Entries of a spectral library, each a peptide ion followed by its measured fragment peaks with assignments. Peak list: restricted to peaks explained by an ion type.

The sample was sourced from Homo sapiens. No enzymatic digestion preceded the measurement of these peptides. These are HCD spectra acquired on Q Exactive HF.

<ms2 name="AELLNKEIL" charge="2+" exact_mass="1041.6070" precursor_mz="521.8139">
<mz>84.045 84.082 86.097 102.056 132.102 173.093 201.087 227.176 245.187 314.171 371.229 372.188 427.257 469.315 485.272 502.324 598.356 616.368 669.393 711.440 729.451 780.427 798.437 842.536 911.521</mz>
<intensity>97 104 1000 145 391 338 498 113 36 153 33 50 31 36 135 38 165 100 33 91 52 42 187 46 42</intensity>
<ann>"imm(E-H2O)" "imm(K-NH3)" "imm(L/I)" "imm(E)" "y(1)" "a(2)" "b(2)" "y(2)-H2O" "y(2)" "b(3)" "internal KEI" "internal NKE" "b(4)" "internal LLNK" "internal LNKE" "y(4)" "y(5)-H2O" "y(5)" "b(6)" "y(6)-H2O" "y(6)" "b(7)-H2O" "b(7)" "y(7)" "b(8)"</ann>
</ms2>
P(correct): 99%

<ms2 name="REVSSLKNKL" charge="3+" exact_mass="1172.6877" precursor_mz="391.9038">
<mz>84.045 84.081 86.097 102.055 112.088 132.102 227.624 242.187 243.158 258.158 286.151 308.213 371.240 374.241 385.219 385.899 443.260 448.752 449.244 454.241 457.757 472.251 485.311 502.335 513.292 521.804 541.272 559.284 644.373 672.367 702.452 800.461 914.506</mz>
<intensity>104 356 1000 60 46 289 30 39 52 32 219 37 44 104 205 74 57 64 86 96 67 120 40 158 44 104 111 267 97 171 36 144 46</intensity>
<ann>"imm(E-H2O)" "imm(K-NH3)" "imm(L/I)" "imm(E)" "imm(R-NH3)" "y(1)" "b(4)-H2O^2" "y(2)-H2O" "y(4)-NH3^2" "a(2)" "b(2)" "y(5)^2" "internal KNK" "y(3)" "b(3)" "precursor-H2O^3" "internal SLKN" "b(8)-H2O^2" "b(8)-NH3^2" "b(4)-H2O" "b(8)^2" "b(4)" "y(4)-NH3" "y(4)" "b(9)-NH3^2" "b(9)^2" "b(5)-H2O" "b(5)" "a(6)" "b(6)" "y(6)" "b(7)" "b(8)"</ann>
</ms2>
P(correct): 99%